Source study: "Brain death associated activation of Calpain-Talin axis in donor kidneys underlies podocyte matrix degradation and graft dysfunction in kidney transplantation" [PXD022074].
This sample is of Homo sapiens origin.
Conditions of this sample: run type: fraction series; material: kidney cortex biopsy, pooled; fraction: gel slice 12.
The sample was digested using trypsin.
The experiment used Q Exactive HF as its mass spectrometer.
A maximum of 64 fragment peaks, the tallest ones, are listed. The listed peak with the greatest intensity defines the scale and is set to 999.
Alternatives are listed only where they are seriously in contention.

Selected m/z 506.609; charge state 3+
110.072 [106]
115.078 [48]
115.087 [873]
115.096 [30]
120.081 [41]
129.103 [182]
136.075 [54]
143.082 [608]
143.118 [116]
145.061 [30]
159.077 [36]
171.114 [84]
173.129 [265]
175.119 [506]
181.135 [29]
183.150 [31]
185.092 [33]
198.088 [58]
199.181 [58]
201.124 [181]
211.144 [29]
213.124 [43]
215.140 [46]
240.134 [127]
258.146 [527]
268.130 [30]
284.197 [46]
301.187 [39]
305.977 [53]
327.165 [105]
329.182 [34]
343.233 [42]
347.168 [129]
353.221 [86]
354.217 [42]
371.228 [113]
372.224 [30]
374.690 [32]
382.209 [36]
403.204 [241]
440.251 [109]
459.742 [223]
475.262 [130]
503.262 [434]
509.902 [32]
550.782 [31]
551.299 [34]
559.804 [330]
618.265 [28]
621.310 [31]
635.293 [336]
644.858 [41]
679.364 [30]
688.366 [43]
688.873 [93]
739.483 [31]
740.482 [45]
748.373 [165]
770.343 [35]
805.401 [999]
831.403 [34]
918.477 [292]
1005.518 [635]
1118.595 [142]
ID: AASGLLSIGLC[Carbamidomethyl]KGDR
Posterior probability: 0.99
Modifications: carbamidomethylation on C11 | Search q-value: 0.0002 | Protein's organism: Homo sapiens | Observed mass: 1516.805 Da | Order not fixed by the main ion series: G4-L5, G13-D14
Peaks accounted for: 175.12 y1, 347.17 y3, 475.26 y4, 635.29 y5, 748.37 y6, 374.69 y6++, 805.40 y7, 403.20 y7++, 918.48 y8, 459.74 y8++, 1005.52 y9, 503.26 y9++, 1118.60 y10, 559.80 y10++, 644.86 y12++, 688.37 y13++, 143.08 b2, 618.27 y5-NH3, 679.36 y13-H2O++, 382.21 b5-H2O, 115.09 a2, 143.12 internal GL-CO, 145.06 internal SG, 159.08 internal AS, 171.11 internal GL, 173.13 internal LS-CO, 201.12 internal LS, 240.13 internal SGL-H2O, 258.15 internal SGL, 284.20 internal GLL, 329.18 internal ASGL, 371.23 internal SGLL